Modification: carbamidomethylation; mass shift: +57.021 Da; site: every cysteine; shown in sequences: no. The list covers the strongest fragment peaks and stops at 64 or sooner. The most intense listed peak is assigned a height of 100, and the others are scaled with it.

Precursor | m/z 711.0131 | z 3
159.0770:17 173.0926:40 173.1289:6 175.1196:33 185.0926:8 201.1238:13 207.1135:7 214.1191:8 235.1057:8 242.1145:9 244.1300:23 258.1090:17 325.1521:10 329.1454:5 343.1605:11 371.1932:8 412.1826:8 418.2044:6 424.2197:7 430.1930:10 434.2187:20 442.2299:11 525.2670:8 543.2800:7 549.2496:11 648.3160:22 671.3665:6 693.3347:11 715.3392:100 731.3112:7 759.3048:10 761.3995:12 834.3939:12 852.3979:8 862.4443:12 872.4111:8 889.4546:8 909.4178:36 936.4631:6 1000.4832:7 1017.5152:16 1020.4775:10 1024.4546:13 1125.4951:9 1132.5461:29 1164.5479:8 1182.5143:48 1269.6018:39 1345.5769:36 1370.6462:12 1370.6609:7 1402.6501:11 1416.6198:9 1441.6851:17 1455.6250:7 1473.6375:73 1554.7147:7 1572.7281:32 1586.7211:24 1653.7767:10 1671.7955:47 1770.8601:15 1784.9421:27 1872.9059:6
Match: TGTTVVMATHDQQIVDQMR
Est. probability: 0.99
Formula: C87H147N27O31S2
Source protein: Cell division ATP-binding protein FtsE (ftsE, A0ABY3Z5U8)
Residues: 187-205
Organism: Streptomyces rimosus
Explained peaks: y14 = 1671.7955, y10 = 1269.6018, y1 = 175.1196, y13 = 1572.7281, y9 = 1132.5461, y5 = 648.3160, y3 = 434.2187, y12 = 1441.6851, b2 = 159.0770, y8 = 1017.5152, y15 = 1770.8601, b8 = 761.3995, b9 = 862.4443, b13 = 1370.6462, b5-H2O = 442.2299, b4-H2O = 343.1605, y4 = 549.2496, y14-H2O = 1653.7767, b3-H2O = 242.1145, y7 = 889.4546, y8-NH3 = 1000.4832, y13-H2O = 1554.7147, y16 2+ = 936.4631

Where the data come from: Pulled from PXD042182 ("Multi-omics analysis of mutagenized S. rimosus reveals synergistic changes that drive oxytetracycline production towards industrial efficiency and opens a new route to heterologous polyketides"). The biological material was derived from Streptomyces rimosus subsp. rimosus. The digest was prepared with trypsin. Which instrument? Q Exactive HF. Fragment m/z values are singly charged equivalents where a charge could be assigned, and as recorded otherwise.